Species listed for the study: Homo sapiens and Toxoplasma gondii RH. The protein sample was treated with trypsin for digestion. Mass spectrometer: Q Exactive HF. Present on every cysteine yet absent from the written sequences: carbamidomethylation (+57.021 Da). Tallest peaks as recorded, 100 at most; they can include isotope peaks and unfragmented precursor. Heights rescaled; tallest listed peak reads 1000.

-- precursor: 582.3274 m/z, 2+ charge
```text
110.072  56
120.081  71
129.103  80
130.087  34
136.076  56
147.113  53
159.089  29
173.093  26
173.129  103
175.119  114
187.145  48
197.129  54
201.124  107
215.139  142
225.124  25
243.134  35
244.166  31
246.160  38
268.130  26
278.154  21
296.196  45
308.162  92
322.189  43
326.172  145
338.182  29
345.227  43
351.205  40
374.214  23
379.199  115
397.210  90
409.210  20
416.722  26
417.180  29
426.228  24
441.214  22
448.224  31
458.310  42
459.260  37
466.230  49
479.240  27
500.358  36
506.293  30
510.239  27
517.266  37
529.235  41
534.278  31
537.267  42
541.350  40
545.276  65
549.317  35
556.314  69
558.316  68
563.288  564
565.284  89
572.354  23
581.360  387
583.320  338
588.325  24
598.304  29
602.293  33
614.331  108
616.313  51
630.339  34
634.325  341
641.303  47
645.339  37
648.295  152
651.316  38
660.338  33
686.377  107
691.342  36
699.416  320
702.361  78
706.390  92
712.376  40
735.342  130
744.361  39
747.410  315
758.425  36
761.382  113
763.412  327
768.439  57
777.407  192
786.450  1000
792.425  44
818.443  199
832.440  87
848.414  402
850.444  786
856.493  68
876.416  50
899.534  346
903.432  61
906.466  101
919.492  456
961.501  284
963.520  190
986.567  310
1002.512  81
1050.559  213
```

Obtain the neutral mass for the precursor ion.
1162.640 Da. Working: subtract the proton mass 1.00728 from the m/z, then multiply by 2.

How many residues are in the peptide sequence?
The peptide has 11 residues.

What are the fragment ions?
175.119 -> y1 +R, 246.160 -> y2 +A, 345.227 -> y3 +V, 458.310 -> y4 +I, 706.390 -> y6 +TM[Oxidation], 763.412 -> y7 +G, 850.444 -> y8 +S, 963.520 -> y9 +L, 1050.559 -> y10 +S, 201.124 -> b2 +LS, 588.325 -> y5-NH3, 699.416 -> y7-CH4SO, 786.450 -> y8-CH4SO, 832.440 -> y8-H2O, 416.722 -> y8-H2O++, 899.534 -> y9-CH4SO, 986.567 -> y10-CH4SO, 517.266 -> y10-NH3++, 296.196 -> b3-H2O, 173.129 -> a2

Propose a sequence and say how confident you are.
  LSLSGTM[Oxidation]IVAR [99%]
Probably co-isolated: EITALAPSTMK (2+, m/z 581.31): 147.113 -> y1, 243.134 -> b2, 278.154 -> y2, 379.199 -> y3, 466.230 -> y4, 563.288 -> y5, 634.325 -> y6, 747.410 -> y7, 818.443 -> y8, 919.492 -> y9